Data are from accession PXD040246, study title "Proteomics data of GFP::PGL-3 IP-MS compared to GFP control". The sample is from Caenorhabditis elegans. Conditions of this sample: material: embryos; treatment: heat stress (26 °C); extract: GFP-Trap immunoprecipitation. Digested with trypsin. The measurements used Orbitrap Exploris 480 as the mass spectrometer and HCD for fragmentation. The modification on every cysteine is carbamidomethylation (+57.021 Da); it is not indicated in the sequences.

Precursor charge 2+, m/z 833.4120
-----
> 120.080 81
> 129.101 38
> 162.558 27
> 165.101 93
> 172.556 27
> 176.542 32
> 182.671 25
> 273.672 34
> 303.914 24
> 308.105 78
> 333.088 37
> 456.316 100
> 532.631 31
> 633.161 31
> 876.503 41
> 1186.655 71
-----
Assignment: FCGDPNVCFIPVLK (0.90)
Molecular formula: C76H116N18O20S2; Precursor mass error: +2.4 ppm; Explained intensity: 58%; Bond coverage: 4 of 13; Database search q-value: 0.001; Observed mass: 1664.809 Da; Residues whose order the peaks leave open: F1-C2, G3-D4, P5-V7, C8-I10, P11-K14
Marked peaks: imm F (120.080), y1-H2O (129.101), b2 (308.105), CGD internal (333.088), y4 (456.316), y7 (876.503), y10 (1186.655)